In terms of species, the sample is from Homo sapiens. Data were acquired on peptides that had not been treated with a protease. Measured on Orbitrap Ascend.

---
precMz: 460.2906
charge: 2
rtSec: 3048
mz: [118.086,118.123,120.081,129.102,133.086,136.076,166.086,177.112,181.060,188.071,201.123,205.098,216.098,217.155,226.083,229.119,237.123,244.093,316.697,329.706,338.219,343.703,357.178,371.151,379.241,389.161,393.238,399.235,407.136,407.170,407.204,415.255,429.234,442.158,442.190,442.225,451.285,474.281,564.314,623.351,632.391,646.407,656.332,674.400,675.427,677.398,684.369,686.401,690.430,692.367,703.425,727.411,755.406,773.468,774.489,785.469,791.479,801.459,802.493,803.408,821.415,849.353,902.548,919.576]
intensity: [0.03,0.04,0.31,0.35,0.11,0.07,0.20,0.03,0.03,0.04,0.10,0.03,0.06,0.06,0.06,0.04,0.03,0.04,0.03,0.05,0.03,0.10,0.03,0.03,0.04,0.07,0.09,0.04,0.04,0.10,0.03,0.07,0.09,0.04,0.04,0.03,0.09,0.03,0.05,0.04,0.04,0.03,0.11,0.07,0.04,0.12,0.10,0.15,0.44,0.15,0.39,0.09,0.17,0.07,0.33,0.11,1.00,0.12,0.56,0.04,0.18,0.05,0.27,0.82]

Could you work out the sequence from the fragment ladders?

The neutral mass is 918.567 Da for the 2+ precursor at m/z 460.2906.

y series read C-terminus first; origin at water plus a proton (19.018):
y1 118.086: +99.068 = V
y2 217.155: +99.069 = V
y? 690.430: +473.275 = unidentified residues
y? 791.479: +101.049 = T
How far from the last y ion to MH+? 128.09 = K

Stepping through the b ions from the N-terminus, beginning from a proton (1.007):
b? 632.391: +631.384 = unidentified residues
b? 703.425: +71.034 = A
b? 802.493: +99.068 = V
Remaining mass between the last b ion and MH+ - H2O: 99.07 = V

Given the precursor mass, the b ion at 632.391 and the y ion at 690.430 break bonds that are 402.24 apart: unidentified residues

Combined: KT<402.24>AVV. These steps give only the mass of each gap.

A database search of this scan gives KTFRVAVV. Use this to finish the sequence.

FRV accounts for the 402.24 gap (calc. 402.238).
Total: 918.565 Da calculated, 918.567 Da from the precursor.

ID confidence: 95%
Annotated peaks:
  791.479 y7
  919.576 p
  802.493 b7
  690.430 y6
  703.425 b6
  120.081 immonium F
  686.401 b6-NH3
  785.469 b7-NH3
  343.703 b6-NH3++
  451.285 p-H2O++
  393.238 b7-NH3++
  773.468 y7-H2O
  217.155 y2
  675.427 a6
  632.391 b5
  474.281 int FRVA
  316.697 b5++
  118.086 y1